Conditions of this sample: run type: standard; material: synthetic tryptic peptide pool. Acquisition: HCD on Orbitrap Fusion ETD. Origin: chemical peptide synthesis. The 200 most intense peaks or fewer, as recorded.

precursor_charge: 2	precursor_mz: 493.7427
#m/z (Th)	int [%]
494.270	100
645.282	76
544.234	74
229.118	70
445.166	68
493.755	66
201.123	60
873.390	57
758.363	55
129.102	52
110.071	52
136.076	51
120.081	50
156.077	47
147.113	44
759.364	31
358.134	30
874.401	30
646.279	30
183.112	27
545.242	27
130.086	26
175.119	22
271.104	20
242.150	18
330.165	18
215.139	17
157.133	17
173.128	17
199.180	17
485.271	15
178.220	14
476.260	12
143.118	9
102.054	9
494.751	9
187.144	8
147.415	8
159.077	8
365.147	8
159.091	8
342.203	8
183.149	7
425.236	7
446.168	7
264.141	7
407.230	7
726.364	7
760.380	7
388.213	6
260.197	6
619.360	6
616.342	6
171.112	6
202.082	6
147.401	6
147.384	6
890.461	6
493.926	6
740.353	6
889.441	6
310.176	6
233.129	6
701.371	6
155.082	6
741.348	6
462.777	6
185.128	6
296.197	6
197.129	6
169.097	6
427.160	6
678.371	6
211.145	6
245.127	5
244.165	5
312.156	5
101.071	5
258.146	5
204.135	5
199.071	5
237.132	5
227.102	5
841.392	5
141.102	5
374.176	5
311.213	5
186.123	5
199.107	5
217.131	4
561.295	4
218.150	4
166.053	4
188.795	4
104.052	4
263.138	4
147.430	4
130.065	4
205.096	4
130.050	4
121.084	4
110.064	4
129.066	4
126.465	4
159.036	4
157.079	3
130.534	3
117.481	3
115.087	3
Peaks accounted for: immonium H 110.071 | y1+ 156.077 | y1+ 13C 157.079 | internal LT-CO 187.144 | internal LT-H2O 197.129 | a2+ 201.123 | internal LT 215.139 | b2+ 229.118 | y2+ 271.104 | internal DLT-H2O 312.156 | internal DLT 330.165 | b3+ 342.203 | y3+ 358.134 | b4-H2O+ 425.236 | y4-H2O+ 427.160 | y4+ 445.166 | y4+ 13C 446.168 | y5+ 544.234 | y5+ 13C 545.242 | y6+ 645.282 | y6+ 13C 646.279 | y7-H2O+ 740.353 | y7-H2O+ 13C 741.348 | y7+ 758.363 | y7+ 13C 759.364 | y7+ 13C2 760.380 | y8+ 873.390 | y8+ 13C 874.401
Best hit: IDLTVSSDH (firm, 99%)
Modifications: none | Formula: C41H67N11O17 | Monoisotopic mass: 985.4716 Da | Precursor error: -0.8 ppm | Cleavages seen: 8 of 8 | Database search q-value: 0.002 | Measured neutral mass: 985.471 Da | Peptide ends: one end was not made by the enzyme